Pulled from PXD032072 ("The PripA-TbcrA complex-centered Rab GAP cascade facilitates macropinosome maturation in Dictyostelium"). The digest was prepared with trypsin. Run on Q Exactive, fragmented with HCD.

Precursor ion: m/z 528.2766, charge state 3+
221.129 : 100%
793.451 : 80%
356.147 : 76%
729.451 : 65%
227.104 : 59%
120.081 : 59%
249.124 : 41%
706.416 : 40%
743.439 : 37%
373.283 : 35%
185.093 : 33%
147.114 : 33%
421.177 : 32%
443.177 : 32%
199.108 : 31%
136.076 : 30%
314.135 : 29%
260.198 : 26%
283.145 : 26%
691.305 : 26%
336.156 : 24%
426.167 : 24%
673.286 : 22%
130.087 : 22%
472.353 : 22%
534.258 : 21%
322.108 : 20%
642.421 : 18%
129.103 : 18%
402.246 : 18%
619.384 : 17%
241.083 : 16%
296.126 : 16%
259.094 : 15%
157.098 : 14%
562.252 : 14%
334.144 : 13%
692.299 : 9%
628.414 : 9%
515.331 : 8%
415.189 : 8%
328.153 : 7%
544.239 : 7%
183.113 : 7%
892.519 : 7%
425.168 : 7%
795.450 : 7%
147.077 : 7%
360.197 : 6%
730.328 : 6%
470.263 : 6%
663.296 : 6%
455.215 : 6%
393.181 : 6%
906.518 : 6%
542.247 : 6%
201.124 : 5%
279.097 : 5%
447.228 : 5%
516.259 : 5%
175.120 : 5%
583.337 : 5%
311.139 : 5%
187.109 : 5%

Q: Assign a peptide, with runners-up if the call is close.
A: TFSPEEVSSM(+15.99)VLLK
Probability: 0.99

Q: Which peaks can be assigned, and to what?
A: F immonium = 120.081, y1-H2O = 129.103, y1-NH3 = 130.087, y1 = 147.114, internal-SP-CO = 157.098, internal-SP = 185.093, internal-VS = 187.109, internal-PE-CO = 199.108, a2 = 221.129, internal-PE = 227.104, internal-EE-H2O = 241.083, b2 = 249.124, internal-EE = 259.094, y2 = 260.198, internal-SPE-H2O = 296.126, internal-SPE = 314.135, internal-SSM(+15.99) = 322.108, internal-SM(+15.99)V = 334.144, b3 = 336.156, internal-PEE = 356.147, internal-M(+15.99)VL = 360.197, y3 = 373.283, internal-VSSM(+15.99) = 421.177, internal-SPEE = 443.177, internal-SM(+15.99)VL = 447.228, internal-PEEV = 455.215, y4 = 472.353, a5 = 534.258, internal-PEEVS = 542.247, b5-H2O = 544.239, b5 = 562.252, y5 = 619.384, y6-CH4SO = 642.421, b6-H2O = 673.286, y6 = 706.416, y7-CH4SO = 729.451, y7 = 793.451, y8 = 892.519
Probably mixed in: FYDILGVAR (2+), giving y1 = 175.120, b2 = 311.139, y4 = 402.246, b3 = 426.167, y5 = 515.331, y6 = 628.414, y7 = 743.439